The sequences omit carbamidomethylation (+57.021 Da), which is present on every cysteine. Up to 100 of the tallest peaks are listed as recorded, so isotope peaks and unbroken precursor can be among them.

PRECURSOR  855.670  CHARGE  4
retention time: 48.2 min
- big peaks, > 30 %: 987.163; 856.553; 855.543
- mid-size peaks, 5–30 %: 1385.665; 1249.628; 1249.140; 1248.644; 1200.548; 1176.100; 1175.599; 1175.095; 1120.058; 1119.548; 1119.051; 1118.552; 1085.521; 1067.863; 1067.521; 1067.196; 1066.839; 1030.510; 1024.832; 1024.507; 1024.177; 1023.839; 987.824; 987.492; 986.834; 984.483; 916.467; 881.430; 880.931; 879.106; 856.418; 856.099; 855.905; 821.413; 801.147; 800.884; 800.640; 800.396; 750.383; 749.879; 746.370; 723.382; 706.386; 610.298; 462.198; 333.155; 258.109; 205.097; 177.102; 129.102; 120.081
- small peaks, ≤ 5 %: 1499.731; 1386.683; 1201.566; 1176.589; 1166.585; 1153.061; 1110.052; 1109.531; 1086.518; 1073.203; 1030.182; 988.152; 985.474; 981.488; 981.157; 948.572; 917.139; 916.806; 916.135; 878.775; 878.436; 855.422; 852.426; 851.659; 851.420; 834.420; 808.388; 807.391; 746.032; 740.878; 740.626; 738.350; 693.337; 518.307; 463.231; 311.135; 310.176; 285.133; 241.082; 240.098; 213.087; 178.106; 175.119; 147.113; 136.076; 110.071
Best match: GFQEPDIHFLPSYKFDIGKDTYDSTSKQR, near certain, 99%
Chemical formula: C155H227N39O49; Protein: Phosphatidylinositol polyphosphate 5-phosphatase type IV (INPP5E, Q9NRR6); Protein positions: 522-550; Species: Homo sapiens; Measured neutral mass: 3418.651 Da; Order taken from the database: G1-F2, P5-D6, P11-K14, G18-K19, S26-Q28
Ion assignments:
m/z 110.071: immonium H
m/z 120.081: immonium F
m/z 136.076: immonium Y
m/z 175.119: y1
m/z 177.102: a2
m/z 178.106: a2 M+1
m/z 205.097: b2
m/z 213.087: int(PD)
m/z 240.098: int(QE-H2O)
m/z 258.109: int(QE)
m/z 285.133: int(HF)
m/z 310.176: y5++
m/z 333.155: b3
m/z 462.198: b4
m/z 463.231: int(PDIH)
m/z 518.307: y4
m/z 610.298: int(PDIHF)
m/z 693.337: y12++
m/z 706.386: y6
m/z 723.382: int(PDIHFL)
m/z 738.350: int(PSYKFD)
m/z 740.878: y13-H2O++
m/z 746.032: y19+++
m/z 749.879: y13++
m/z 750.383: y13++ M+1
m/z 807.391: y14++
m/z 821.413: y7
m/z 851.420: p-NH3++++
m/z 878.436: y22+++
m/z 878.775: y22+++ M+1
m/z 879.106: y22+++ M+2
m/z 880.931: y15++
m/z 881.430: y15++ M+1
m/z 916.135: y23+++
m/z 916.467: y23+++ M+1
m/z 916.806: y23+++ M+2
m/z 917.139: y23+++ M+3
m/z 984.483: y8
m/z 986.834: y25+++
m/z 987.163: y25+++ M+1
m/z 987.492: y25+++ M+2
m/z 987.824: y25+++ M+3
m/z 1085.521: y9
m/z 1086.518: y9 M+1
m/z 1109.531: y19-H2O++
m/z 1110.052: y19-NH3++
m/z 1118.552: y19++
m/z 1119.051: y19++ M+1
m/z 1119.548: y19++ M+2
m/z 1120.058: y19++ M+3
m/z 1166.585: b10-H2O
m/z 1175.095: y20++
m/z 1175.599: y20++ M+1
m/z 1176.100: y20++ M+2
m/z 1200.548: y10
m/z 1248.644: y21++
m/z 1249.140: y21++ M+1
m/z 1385.665: y12

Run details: Species sampled: Homo sapiens. The proteins were cleaved with trypsin. Fragmented by HCD.